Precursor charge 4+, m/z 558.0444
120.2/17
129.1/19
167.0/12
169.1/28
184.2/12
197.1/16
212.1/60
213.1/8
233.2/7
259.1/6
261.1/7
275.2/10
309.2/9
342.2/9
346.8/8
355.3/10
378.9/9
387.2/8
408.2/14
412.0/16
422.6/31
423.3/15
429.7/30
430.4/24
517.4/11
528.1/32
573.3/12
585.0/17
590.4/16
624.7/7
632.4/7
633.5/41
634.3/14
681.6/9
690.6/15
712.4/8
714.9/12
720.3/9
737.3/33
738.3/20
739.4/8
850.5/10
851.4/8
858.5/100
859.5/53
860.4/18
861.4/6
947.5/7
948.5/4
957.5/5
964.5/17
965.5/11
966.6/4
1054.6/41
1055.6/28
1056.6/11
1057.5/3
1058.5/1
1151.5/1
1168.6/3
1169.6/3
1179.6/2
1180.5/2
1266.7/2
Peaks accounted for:
m/z 120.2: imm. F
m/z 129.1: y1-H2O
m/z 169.1: b2-NH3
m/z 259.1: y4++
m/z 275.2: y2
m/z 387.2: y3-NH3
m/z 422.6: y11+++
m/z 429.7: y7++
m/z 517.4: y4
m/z 528.1: y9++
m/z 573.3: b5-NH3
m/z 585.0: y10++
m/z 590.4: b5
m/z 632.4: y5
m/z 633.5: y11++
m/z 690.6: y12++
m/z 720.3: b6-NH3
m/z 737.3: b6
m/z 738.3: b6 M+1
m/z 850.5: b7
m/z 858.5: y7
m/z 859.5: y7 M+1
m/z 947.5: b8-NH3
m/z 948.5: b8-NH3 M+1
m/z 957.5: y8
m/z 964.5: b8
m/z 965.5: b8 M+1
m/z 1054.6: y9
m/z 1055.6: y9 M+1
m/z 1168.6: y10
Candidate: GKEFQFLNPNPVPEDLEKK
Match probability: 99%
Mods: none; Formula: C102H157N25O31; Theoretical neutral mass: 2228.1477 Da; Explained intensity: 64%; Backbone bonds with an ion: 11 of 18; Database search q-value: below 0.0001; Protein's organism: Mus musculus; Observed mass: 2228.148 Da; Order not fixed by the main ion series: G1-Q5, P13-E14, L16-E17

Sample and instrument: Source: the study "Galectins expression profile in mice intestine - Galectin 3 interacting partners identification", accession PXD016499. Derived from Mus musculus. The peptides come from proteins digested with trypsin. Fragmentation by HCD. Fragment masses are of low resolution, good to about 0.5 m/z.